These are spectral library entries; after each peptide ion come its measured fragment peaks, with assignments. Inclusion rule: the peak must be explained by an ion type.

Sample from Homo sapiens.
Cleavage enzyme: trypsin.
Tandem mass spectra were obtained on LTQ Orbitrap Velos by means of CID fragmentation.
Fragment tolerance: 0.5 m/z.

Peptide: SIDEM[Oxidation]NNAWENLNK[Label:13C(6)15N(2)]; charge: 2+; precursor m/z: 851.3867
496.2 270 y4
607.3 115 y5-18
625.3 572 y5
811.4 999 y6
812.6 266 y6 iso1
820.2 402 b7
821.3 170 b7 iso1
882.5 398 y7
883.3 270 y7 iso1
996.5 218 y8
1110.3 335 y9
1111.5 129 y9 iso1
1433.5 111 b12
Posterior probability: 99%

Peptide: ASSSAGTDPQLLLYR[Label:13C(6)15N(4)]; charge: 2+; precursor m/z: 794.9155
348.2 141 y2
404.3 59 b5
461.2 307 y3
462.4 52 y3 iso1
544.1 68 b7-18
574.3 202 y4
575.3 63 y4 iso1
659.1 109 b8-18
677.1 156 b8
678.2 54 b8 iso1
687.4 97 y5
707.1 138 y13-18^2
715.9 40 y13^2
912.5 999 y7
913.5 512 y7 iso1
997.5 50 b11-18
1015.5 46 b11
1027.4 318 y8
1028.5 219 y8 iso1
1128.5 235 y9 or b12
1167.5 141 y10-18
1168.5 80 y10-18 iso1
1185.5 475 y10
1186.5 313 y10 iso1
1241.6 62 b13
1256.5 64 y11
1257.5 50 y11 iso1
Posterior probability: 99%

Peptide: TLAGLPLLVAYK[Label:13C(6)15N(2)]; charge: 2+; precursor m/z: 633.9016
187.1 58 a2
215.2 64 b2
325.2 54 b4-18
389.3 42 y3
428.3 52 a5
438.3 142 b5-18
439.2 38 b5-18 iso1
456.3 95 b5
535.3 38 b6-18
811.5 999 y7
812.5 344 y7 iso1
878.7 40 b9
924.7 54 y8
981.7 107 y9
982.6 76 y9 iso1
1052.6 422 y10
1053.6 230 y10 iso1
Posterior probability: 99%

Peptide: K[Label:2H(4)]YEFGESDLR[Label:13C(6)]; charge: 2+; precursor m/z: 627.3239
294.2 999 y2
409.4 76 y3
425.2 103 b3
496.3 135 y4
572.3 81 b4
682.3 330 y6
683.3 112 y6 iso1
829.5 465 y7
830.5 222 y7 iso1
941.4 89 y8-17
942.3 144 b8-18
958.4 616 y8
959.4 452 y8 iso1
960.4 843 b8
961.4 545 b8 iso1
1121.4 556 y9
1122.4 306 y9 iso1
Posterior probability: 99%